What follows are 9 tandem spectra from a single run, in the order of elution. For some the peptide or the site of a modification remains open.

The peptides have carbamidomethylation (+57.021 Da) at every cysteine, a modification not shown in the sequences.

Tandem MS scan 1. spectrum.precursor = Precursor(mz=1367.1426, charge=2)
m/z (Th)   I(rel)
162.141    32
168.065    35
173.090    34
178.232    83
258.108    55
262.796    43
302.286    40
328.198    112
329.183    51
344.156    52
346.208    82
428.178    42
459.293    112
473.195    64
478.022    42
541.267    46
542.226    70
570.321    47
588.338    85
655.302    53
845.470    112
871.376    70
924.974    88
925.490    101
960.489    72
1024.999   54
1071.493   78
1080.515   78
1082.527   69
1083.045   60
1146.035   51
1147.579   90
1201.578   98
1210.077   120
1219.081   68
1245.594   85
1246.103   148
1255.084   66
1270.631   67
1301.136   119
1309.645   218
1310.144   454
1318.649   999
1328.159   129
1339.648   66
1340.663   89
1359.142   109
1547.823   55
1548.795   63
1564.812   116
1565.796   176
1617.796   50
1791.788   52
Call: GSAQESLDTIS(+79.97)PKNQHDEKELQAK
Confidence in the match: 60%
Next best: GSAQES(+79.97)LDTISPKNQHDEKELQAK [15%]; GSAQESLDT(+79.97)ISPKNQHDEKELQAK [15%]
Fragment matches, taking the likeliest candidate: y3-18 at 328.198; y3-17 at 329.183; b4 at 344.156; y3 at 346.208; y4 at 459.293; b5 at 473.195; b6-18 at 542.226; y5-18 at 570.321; y5 at 588.338; b7-18 at 655.302; y7 at 845.470; b9-18 at 871.376; y8 at 960.489; b11-98 at 1071.493; y9-17 at 1080.515; y22-98^2 at 1246.103; y11 at 1339.648; y11+i at 1340.663; y13 at 1564.812

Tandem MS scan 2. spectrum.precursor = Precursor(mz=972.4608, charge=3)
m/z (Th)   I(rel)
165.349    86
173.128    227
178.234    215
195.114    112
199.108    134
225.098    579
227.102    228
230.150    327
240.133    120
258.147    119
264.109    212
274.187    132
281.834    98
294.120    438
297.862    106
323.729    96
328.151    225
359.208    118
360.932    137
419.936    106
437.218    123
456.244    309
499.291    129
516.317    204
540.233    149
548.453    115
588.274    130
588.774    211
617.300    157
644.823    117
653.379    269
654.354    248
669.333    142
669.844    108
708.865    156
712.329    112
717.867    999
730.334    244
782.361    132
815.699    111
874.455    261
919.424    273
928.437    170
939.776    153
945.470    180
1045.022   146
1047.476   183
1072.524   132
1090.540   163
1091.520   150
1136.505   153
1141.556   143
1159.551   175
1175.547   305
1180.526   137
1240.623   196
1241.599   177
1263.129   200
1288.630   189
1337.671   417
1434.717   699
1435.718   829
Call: SHS(+79.97)PTHTPTPETKPPTEDELHQQIK
Confidence in the match: 70%
Next best: SHSPTHT(+79.97)PTPETKPPTEDELHQQIK [10%]; something unlisted [20%]
Fragment matches, taking the likeliest candidate: b2 at 225.098; b3-98 at 294.120; internal TPE at 328.151; internal PTHT at 437.218; internal PETK at 456.244; y4-17 at 499.291; y4 at 516.317; internal PPTED at 540.233; y5 at 653.379; y11^2 at 669.333; y12-18^2 at 708.865; y12^2 at 717.867; b7-98 at 730.334; b9-98 at 928.437; y16^2 at 945.470; y10 at 1240.623; y11 at 1337.671; y12 at 1434.717; y12+i at 1435.718

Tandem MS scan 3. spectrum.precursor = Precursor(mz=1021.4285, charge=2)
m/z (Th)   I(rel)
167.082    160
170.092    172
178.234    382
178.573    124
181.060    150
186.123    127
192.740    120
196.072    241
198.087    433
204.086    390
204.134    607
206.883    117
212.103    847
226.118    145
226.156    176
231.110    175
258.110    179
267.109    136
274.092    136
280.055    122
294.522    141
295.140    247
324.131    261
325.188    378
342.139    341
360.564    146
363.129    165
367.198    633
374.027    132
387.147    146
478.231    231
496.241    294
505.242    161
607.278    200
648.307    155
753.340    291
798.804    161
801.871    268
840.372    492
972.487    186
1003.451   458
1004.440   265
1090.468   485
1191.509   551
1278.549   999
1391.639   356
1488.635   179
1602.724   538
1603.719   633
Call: GS(+79.97)SQPNLSTSYSEQEYGK
Confidence in the match: 50%
Next best: GSS(+79.97)QPNLSTSYSEQEYGK [50%]
Fragment matches, taking the likeliest candidate: y2-18 at 186.123; y2 at 204.134; internal PN at 212.103; internal QP at 226.118; internal EQ at 258.110; internal PNL at 325.188; b4-98 at 342.139; y3 at 367.198; y4-18 at 478.231; y4 at 496.241; y5-17 at 607.278; y6 at 753.340; y14^2 at 801.871; y7 at 840.372; y9 at 1090.468; y10 at 1191.509; y11 at 1278.549; y12 at 1391.639; y13-17 at 1488.635; y14 at 1602.724; y14+i at 1603.719

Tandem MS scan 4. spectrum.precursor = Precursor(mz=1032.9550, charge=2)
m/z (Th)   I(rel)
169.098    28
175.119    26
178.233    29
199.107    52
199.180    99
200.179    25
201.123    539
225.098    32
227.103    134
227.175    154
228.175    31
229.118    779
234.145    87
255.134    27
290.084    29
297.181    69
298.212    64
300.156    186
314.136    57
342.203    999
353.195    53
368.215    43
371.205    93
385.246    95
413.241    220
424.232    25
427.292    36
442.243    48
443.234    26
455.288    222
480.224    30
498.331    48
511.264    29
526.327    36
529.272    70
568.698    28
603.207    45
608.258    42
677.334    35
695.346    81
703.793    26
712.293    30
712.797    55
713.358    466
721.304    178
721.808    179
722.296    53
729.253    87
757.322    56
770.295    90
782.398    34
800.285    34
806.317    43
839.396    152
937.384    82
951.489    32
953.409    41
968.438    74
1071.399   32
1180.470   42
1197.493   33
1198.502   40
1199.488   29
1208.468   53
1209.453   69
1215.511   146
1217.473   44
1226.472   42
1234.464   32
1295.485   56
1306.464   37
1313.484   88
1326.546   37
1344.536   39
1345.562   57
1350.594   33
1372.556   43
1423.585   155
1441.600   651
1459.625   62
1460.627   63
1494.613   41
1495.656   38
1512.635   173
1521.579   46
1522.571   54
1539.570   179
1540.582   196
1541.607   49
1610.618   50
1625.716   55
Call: DIILAPESCEGS(+79.97)PSSAHSK
Confidence in the match: 99%
Next best: none
Elemental formula: C82H134N23O35PS; Share of listed intensity explained: 74%; Bonds covered: 11 of 18; Residues whose order the peaks leave open: D1-I2, P6-E7, S8-E10, G11-S12, P13-S14, S18-K19
Fragment matches: internal AP at 169.098; internal PE-28 at 199.107; internal II-28 at 199.180; a2 at 201.123; internal HS at 225.098; internal PE at 227.103; internal II at 227.175; b2 at 229.118; y2 at 234.145; internal ILA at 298.212; internal PES at 314.136; b3 at 342.203; y3-18 at 353.195; y3 at 371.205; y4-18 at 424.232; a4 at 427.292; y4 at 442.243; b4 at 455.288; internal PSSAH at 480.224; a5 at 498.331; y5-18 at 511.264; b5 at 526.327; y5 at 529.272; internal PESCE at 603.207; y12-98^2 at 608.258; y7-18 at 695.346; y7 at 713.358; y14-98^2 at 721.304; y14-98^2+i at 721.808; y14^2 at 770.295; y9-98 at 839.396; y9 at 937.384; y10-98 at 968.438; y12-98 at 1215.511; y12-18 at 1295.485; y12 at 1313.484; y13-98 at 1344.536; y14-98 at 1441.600; y15-98 at 1512.635; y14-18 at 1521.579; y14-17 at 1522.571; y14 at 1539.570; y14+i at 1540.582; y15 at 1610.618; y16-98 at 1625.716

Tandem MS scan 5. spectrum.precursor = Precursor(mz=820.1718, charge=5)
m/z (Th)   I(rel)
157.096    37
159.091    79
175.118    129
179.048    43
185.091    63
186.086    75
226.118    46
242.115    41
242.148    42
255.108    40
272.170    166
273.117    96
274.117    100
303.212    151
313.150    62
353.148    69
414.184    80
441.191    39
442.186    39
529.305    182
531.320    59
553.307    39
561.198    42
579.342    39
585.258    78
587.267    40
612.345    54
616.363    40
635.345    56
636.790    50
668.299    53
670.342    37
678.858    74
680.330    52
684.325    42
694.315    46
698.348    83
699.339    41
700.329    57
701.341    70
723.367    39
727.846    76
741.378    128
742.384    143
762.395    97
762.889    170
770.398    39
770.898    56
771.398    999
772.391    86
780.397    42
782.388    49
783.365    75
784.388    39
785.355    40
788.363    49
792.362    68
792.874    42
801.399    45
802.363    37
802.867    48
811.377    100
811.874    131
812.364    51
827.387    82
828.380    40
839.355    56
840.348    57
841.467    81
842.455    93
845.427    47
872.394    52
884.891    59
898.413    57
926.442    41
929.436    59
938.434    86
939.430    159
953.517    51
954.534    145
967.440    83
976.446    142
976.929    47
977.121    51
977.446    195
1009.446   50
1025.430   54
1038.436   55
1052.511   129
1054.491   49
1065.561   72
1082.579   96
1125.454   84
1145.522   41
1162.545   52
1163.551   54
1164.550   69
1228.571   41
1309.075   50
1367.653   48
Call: SPGASGQLEASSPSQGSVEYKPSPSPVDAGDS(+79.97)DHEGHIPR
Confidence in the match: 80%
Next best: something unlisted [20%]
Fragment matches: a2 at 157.096; y1 at 175.118; b2 at 185.091; b3 at 242.115; y2 at 272.170; b4 at 313.150; y5 at 579.342; b7 at 585.258; y12-98^2 at 636.790; b8-18 at 680.330; y13-98^2 at 694.315; b8 at 698.348; y15-98^2 at 792.362; b9 at 827.387; y7 at 845.427; b10 at 898.413; b11-18 at 967.440; y19-98^2 at 976.446; y18^2 at 976.929; y19^2 at 1025.430; b12-18 at 1054.491

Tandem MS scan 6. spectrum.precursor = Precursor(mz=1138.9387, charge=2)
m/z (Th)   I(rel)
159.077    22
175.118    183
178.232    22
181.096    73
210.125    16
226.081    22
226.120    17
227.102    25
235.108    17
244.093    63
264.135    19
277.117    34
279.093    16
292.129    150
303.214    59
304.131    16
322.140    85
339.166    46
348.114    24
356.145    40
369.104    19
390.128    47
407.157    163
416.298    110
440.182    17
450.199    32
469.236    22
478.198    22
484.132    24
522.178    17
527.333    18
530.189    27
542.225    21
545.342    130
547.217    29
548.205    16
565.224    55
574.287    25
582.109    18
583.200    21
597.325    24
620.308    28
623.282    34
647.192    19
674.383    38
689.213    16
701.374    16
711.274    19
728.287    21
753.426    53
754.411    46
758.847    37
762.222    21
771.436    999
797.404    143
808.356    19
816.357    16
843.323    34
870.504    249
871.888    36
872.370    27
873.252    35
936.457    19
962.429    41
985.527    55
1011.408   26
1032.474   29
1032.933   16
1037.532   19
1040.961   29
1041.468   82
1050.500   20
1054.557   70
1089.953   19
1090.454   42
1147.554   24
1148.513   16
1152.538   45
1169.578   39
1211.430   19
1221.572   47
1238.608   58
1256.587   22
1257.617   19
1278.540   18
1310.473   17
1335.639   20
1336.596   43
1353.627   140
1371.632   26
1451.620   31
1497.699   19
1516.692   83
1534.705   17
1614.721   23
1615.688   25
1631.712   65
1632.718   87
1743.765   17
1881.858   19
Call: SAYQDYDS(+79.97)DS(+79.97)DVPEELKR
Confidence in the match: 98%
Next best: none
Elemental formula: C89H135N23O43P2; Share of listed intensity explained: 59%; Bonds covered: 15 of 17; Residues whose order the peaks leave open: S1-A2, S8-D9
Fragment matches: b2 at 159.077; y1 at 175.118; internal PE at 227.102; internal AY at 235.108; internal QD at 244.093; internal YQ-28 at 264.135; internal YQ at 292.129; y2 at 303.214; b3-18 at 304.131; b3 at 322.140; internal PEE at 356.145; internal YQD at 407.157; y3 at 416.298; b4 at 450.199; y4-18 at 527.333; y4 at 545.342; b5-18 at 547.217; b5-17 at 548.205; b5 at 565.224; internal PEELK at 597.325; y5 at 674.383; b6 at 728.287; y6-18 at 753.426; y6-17 at 754.411; y6 at 771.436; b7 at 843.323; y7 at 870.504; y8 at 985.527; y9-98 at 1054.557; precursor-98^2 at 1089.953; precursor-98^2+i at 1090.454; y9 at 1152.538; y10-98 at 1169.578; y12-98 at 1451.620

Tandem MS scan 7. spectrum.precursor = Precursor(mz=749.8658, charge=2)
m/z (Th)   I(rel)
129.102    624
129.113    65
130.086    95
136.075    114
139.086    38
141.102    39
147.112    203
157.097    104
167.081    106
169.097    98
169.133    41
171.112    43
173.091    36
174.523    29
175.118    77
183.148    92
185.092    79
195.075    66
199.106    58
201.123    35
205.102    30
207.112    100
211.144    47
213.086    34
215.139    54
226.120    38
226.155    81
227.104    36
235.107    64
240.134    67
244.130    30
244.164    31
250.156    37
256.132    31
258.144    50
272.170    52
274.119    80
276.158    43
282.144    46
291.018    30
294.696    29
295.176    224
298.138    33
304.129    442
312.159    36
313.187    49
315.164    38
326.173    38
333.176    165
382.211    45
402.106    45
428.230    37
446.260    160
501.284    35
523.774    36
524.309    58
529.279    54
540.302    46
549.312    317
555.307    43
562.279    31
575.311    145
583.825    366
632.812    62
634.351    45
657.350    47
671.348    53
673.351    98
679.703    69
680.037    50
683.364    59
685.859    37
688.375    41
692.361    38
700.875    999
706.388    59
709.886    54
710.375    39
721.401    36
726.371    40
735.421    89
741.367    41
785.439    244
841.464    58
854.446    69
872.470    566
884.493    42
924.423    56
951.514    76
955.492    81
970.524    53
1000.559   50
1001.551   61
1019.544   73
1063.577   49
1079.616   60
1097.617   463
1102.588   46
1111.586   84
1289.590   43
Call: SFS(+79.97)PKSPLELGEK
Confidence in the match: 99%
Next best: none
Elemental formula: C64H104N15O24P; Share of listed intensity explained: 65%; Bonds covered: 10 of 12; Residues whose order the peaks leave open: S1-F2, P7-L8
Fragment matches: y1-18 at 129.102; y1-17 at 130.086; y1 at 147.112; internal SP-28 at 157.097; internal SP-18 at 167.081; internal LG at 171.112; internal PL-28 at 183.148; internal SP at 185.092; a2 at 207.112; internal PL at 211.144; internal PK at 226.155; b2 at 235.107; y2-18 at 258.144; y2 at 276.158; internal PKS-18 at 295.176; b3-98 at 304.129; internal PKS at 313.187; y3-18 at 315.164; y3 at 333.176; b3 at 402.106; y8-17^2 at 428.230; y4 at 446.260; b5-98 at 529.279; y10-18^2 at 540.302; y10^2 at 549.312; y11-98^2 at 583.825; y11^2 at 632.812; precursor-98^2 at 700.875; y7 at 785.439; y8 at 872.470; b8 at 924.423; b9-98 at 955.492; y9 at 1000.559; y10-18 at 1079.616; y10 at 1097.617

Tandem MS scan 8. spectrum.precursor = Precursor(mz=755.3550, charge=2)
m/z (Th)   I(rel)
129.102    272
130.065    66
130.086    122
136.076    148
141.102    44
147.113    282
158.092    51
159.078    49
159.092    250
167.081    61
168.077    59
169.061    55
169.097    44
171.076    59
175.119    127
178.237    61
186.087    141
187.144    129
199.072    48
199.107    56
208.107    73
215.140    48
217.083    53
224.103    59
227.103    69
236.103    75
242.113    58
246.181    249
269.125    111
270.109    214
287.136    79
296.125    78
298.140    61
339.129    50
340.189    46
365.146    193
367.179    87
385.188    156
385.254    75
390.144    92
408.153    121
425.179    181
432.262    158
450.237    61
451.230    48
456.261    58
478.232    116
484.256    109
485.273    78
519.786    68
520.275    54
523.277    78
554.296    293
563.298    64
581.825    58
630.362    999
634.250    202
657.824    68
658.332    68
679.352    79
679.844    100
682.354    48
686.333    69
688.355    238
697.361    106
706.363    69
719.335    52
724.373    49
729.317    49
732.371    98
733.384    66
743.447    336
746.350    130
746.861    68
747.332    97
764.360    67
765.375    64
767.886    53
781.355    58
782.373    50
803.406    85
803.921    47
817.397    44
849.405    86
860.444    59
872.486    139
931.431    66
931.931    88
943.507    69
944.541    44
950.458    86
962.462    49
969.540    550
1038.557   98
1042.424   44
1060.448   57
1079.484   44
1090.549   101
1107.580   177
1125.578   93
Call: QGTSS(+79.97)PELPTWVK
Confidence in the match: 98%
Next best: none
Elemental formula: C64H101N16O24P; Share of listed intensity explained: 48%; Bonds covered: 9 of 12; Residues whose order the peaks leave open: Q1-G2, S4-S5, P9-T10
Fragment matches: y1-18 at 129.102; y1-17 at 130.086; y1 at 147.113; a2 at 158.092; internal GT at 159.078; W immonium at 159.092; b2-18 at 168.077; b2-17 at 169.061; b2 at 186.087; internal PT at 199.107; internal PE at 227.103; y2 at 246.181; b3-18 at 269.125; b3-17 at 270.109; b3 at 287.136; internal PEL at 340.189; internal PTW-18 at 367.179; internal PTW at 385.188; y3 at 432.262; internal PTWV at 484.256; y8^2 at 485.273; y9-98^2 at 519.786; y10-98^2 at 563.298; y5 at 630.362; precursor-98^2 at 706.363; y6 at 743.447; precursor-18^2 at 746.350; b8-98 at 782.373; y7 at 872.486; y8 at 969.540; y9-98 at 1038.557

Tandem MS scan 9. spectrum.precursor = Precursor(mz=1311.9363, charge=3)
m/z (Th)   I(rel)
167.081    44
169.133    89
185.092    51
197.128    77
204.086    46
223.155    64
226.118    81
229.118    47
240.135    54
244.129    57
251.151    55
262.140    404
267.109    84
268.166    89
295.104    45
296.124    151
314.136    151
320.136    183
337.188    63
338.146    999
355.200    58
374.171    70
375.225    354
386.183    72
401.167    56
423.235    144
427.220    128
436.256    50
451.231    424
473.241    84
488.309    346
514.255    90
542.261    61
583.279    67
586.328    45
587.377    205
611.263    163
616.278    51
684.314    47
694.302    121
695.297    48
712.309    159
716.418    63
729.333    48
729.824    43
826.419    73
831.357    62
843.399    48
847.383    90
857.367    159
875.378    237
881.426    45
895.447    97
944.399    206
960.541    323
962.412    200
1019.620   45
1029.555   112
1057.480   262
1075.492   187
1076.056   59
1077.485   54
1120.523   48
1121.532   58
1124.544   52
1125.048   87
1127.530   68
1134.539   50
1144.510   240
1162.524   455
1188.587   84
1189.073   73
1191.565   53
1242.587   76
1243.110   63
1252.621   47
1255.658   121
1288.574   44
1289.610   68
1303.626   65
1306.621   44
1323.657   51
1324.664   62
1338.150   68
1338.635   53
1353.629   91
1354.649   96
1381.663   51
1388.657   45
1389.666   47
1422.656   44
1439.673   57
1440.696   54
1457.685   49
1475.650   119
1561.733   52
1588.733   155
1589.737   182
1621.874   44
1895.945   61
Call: AEHICTYSLSPSELPVASVEKDS(+79.97)PES(+79.97)PFEVIIDK
Confidence in the match: 95%
Next best: AEHICTYSLSPSELPVAS(+79.97)VEKDSPES(+79.97)PFEVIIDK [5%]
Elemental formula: C167H263N39O64P2S; Share of listed intensity explained: 76%; Bonds covered: 19 of 33; Residues whose order the peaks leave open: A1-H3, P11-E13, V16-S23, P24-E25, P27-F28, D33-K34
Fragment matches, taking the likeliest candidate: internal SP-18 at 167.081; internal PV-28 at 169.133; internal SP at 185.092; internal PV at 197.128; internal HI-28 at 223.155; b4^2 at 226.118; internal VE at 229.118; y2-18 at 244.129; internal HI at 251.151; y2 at 262.140; internal EH at 267.109; internal PVA at 268.166; internal PSE-18 at 296.124; internal PSE at 314.136; b3-18 at 320.136; b3 at 338.146; internal PVAS at 355.200; internal PFE at 374.171; y3 at 375.225; internal SPSE at 401.167; a4 at 423.235; internal PSEL at 427.220; b4 at 451.231; internal PFEV at 473.241; y4 at 488.309; internal PFEVI at 586.328; y5 at 587.377; b5 at 611.263; a6 at 684.314; b6-18 at 694.302; b6 at 712.309; y6 at 716.418; b15^2 at 843.399; a7 at 847.383; b7-18 at 857.367; b7 at 875.378; b8-18 at 944.399; y8 at 960.541; b8 at 962.412; y9-98 at 1029.555; b9-18 at 1057.480; b9 at 1075.492; y20-98^2 at 1124.544; y20-98^2+i at 1125.048; y9 at 1127.530; b10-18 at 1144.510; b10 at 1162.524; y11-98 at 1255.658; y11 at 1353.629; y12-98 at 1422.656; b13 at 1475.650; b14 at 1588.733; b14+i at 1589.737

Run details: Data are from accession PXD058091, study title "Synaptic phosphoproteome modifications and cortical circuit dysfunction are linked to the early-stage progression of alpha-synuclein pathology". Sample: Mus musculus. Sample details: strain: C57; material: sensorimotor cortex homogenate; treatment: monomeric alpha-synuclein (control); time: 3 months post-injection; extract: phosphopeptide enrichment (PolyMAC). The sample was digested using trypsin. Instrument: Orbitrap Fusion Lumos, HCD.